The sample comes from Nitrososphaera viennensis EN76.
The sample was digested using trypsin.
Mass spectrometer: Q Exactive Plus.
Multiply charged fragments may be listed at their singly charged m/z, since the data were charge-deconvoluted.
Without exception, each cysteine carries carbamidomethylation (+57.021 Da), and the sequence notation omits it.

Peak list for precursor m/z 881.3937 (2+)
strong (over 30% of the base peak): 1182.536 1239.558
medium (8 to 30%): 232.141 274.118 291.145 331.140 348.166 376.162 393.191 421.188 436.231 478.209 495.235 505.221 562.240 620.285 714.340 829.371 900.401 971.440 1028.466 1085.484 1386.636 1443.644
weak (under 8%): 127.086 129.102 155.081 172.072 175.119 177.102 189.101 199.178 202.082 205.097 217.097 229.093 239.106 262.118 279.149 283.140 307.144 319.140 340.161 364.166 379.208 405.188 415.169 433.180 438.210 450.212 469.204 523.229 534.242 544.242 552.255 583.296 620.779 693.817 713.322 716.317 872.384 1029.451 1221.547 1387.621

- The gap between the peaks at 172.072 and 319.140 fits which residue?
  The spacing of 147.068 matches phenylalanine (F), whose residue mass is 147.068.

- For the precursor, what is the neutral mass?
  Evaluating 2 × (m/z − 1.00728) gives 1760.773 Da.

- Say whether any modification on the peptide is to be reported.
  No, there is none to report.

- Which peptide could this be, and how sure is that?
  {"GGGFGFGPGGAADMFGFGR": "99%"}

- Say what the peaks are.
  GP-CO internal = 127.086, GP internal = 155.081, b3 = 172.072, y1 = 175.119, GF-CO internal = 177.102, GF internal = 205.097, y2 = 232.141, GGF internal = 262.118, PGGA internal = 283.140, a4 = 291.145, b4 = 319.140, a5 = 348.166, b5 = 376.162, y3 = 379.208, y4 = 436.231, PGGAAD internal = 469.204, a6 = 495.235, b6-H2O = 505.221, b6 = 523.229, y11-H2O^2 = 534.242, b7-H2O = 562.240, y5 = 583.296, y13^2 = 620.285, y14^2 = 693.817, y15-H2O^2 = 713.322, y6 = 714.340, b9-H2O = 716.317, y7 = 829.371, precursor-H2O^2 = 872.384, y8 = 900.401, y9 = 971.440, y10 = 1028.466, y11 = 1085.484, y12 = 1182.536, y13-H2O = 1221.547, y13 = 1239.558, y14 = 1386.636, y15 = 1443.644

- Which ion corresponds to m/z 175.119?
  The identity of the m/z 175.119 peak is y1: the last residue (R), charge 1+.

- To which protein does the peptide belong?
  Chaperone protein DnaJ (dnaJ-2, A0A060HJC0), residues 108 to 126.